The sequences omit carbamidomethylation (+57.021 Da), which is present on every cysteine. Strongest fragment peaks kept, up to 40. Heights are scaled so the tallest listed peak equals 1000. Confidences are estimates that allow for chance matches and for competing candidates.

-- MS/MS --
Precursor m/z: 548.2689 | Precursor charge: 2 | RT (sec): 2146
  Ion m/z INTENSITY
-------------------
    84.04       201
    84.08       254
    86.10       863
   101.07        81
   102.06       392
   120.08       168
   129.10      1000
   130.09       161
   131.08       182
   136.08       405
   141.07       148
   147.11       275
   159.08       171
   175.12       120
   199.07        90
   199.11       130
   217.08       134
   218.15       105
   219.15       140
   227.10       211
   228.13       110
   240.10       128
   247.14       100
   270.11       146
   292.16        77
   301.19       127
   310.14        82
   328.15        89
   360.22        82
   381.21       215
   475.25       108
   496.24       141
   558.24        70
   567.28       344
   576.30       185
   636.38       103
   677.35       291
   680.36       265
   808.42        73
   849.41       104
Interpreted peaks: [(147.11, "y1"), (218.15, "y2"), (381.21, "y3"), (496.24, "y4"), (567.28, "y5"), (680.36, "y6"), (808.42, "y7"), (159.08, "b2"), (129.10, "y1-H2O"), (130.09, "y1-NH3"), (141.07, "b2-H2O"), (270.11, "b3-H2O"), (131.08, "a2"), (199.07, "SE-H2O internal"), (217.08, "SE internal"), (84.04, "immonium E-H2O"), (84.08, "immonium K-NH3"), (86.10, "immonium L/I"), (101.07, "immonium Q"), (102.06, "immonium E"), (136.08, "immonium Y")]
Putative IDs: {"ASEQLADYAK": 0.99}
Modifications: none
Molecular formula: C47H74N12O18
Theoretical neutral mass: 1094.5244 Da
Precursor error: -1.1 ppm
Bonds covered: 8 of 9
From protein: Catalase (PLOB_00046201, A0ABN8PNA4)
Residues: 7-16
Taxon: Porites lobata
Neutral mass: 1094.523 Da
Stretches of unproven order: A1-S2

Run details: Taxon: Porites lobata. Sample details: material: coral fragment; extract: host S9 post-mitochondrial protein fraction, tryptic digest. The protease here was trypsin. These are HCD spectra acquired on Q Exactive.